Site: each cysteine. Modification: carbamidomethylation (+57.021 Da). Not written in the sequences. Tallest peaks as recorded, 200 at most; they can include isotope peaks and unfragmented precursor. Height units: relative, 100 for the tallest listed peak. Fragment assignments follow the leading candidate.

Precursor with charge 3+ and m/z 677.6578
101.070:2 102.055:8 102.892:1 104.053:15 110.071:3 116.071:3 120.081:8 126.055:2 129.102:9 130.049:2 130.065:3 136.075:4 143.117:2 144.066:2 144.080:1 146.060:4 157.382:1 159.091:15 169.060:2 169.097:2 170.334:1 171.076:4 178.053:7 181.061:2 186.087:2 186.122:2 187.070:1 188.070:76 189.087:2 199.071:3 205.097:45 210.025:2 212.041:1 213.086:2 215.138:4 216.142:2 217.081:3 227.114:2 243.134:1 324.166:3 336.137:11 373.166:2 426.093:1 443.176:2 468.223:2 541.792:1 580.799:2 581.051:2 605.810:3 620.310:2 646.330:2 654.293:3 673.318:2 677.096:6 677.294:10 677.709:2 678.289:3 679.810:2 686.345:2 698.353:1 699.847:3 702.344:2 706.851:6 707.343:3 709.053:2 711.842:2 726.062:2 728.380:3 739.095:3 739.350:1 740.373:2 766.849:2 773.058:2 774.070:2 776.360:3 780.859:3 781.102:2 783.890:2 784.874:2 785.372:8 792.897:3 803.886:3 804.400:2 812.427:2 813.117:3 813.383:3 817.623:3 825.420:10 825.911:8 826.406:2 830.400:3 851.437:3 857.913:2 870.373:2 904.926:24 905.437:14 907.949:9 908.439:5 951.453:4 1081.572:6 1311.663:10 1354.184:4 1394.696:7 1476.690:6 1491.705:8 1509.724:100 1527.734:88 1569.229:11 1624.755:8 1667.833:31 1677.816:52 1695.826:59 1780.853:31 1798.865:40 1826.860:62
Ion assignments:
m/z 205.097: y1 +W
m/z 336.137: y2 +M
m/z 686.345: y11^2
m/z 792.897: y13^2 +NV
m/z 907.949: y15^2 +TE
m/z 951.453: y16^2 +S
m/z 217.081: b2 +ES
m/z 706.851: b12^2
m/z 1527.734: b13 +D
m/z 1695.826: b15 +PA
m/z 1826.860: b16 +M
m/z 783.890: y13-18^2
m/z 199.071: b2-18
m/z 1394.696: b12-18
m/z 1509.724: b13-18
m/z 803.886: b14-18^2
m/z 1677.816: b15-18
m/z 904.926: b16-18^2
m/z 102.055: a1
m/z 189.087: a2
m/z 1667.833: a15
m/z 1798.865: a16
m/z 169.097: int(PA)
m/z 213.086: int(DP)
m/z 215.138: int(LE-28)
m/z 243.134: int(LE)
m/z 104.053: Imm-M
m/z 159.091: Imm-W
Matches:
1. ESTENVPRTRLEDPAMW [secure, 99%]
Molecular formula: C86H135N25O30S
Calculated mass: 2029.9527 Da
Cleavages seen: 8 of 16
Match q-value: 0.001
From protein: Pro-neuropeptide Y (NPY, P01303)
Species: Homo sapiens

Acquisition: Species in the dataset: Homo sapiens and Mus musculus. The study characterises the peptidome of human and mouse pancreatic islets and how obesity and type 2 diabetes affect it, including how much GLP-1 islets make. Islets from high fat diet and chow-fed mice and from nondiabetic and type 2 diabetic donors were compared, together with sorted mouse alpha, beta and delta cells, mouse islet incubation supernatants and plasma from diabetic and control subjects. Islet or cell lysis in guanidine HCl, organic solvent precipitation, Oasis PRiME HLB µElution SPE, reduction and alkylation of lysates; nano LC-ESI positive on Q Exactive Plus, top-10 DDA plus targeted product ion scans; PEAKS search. No protease was added before measurement.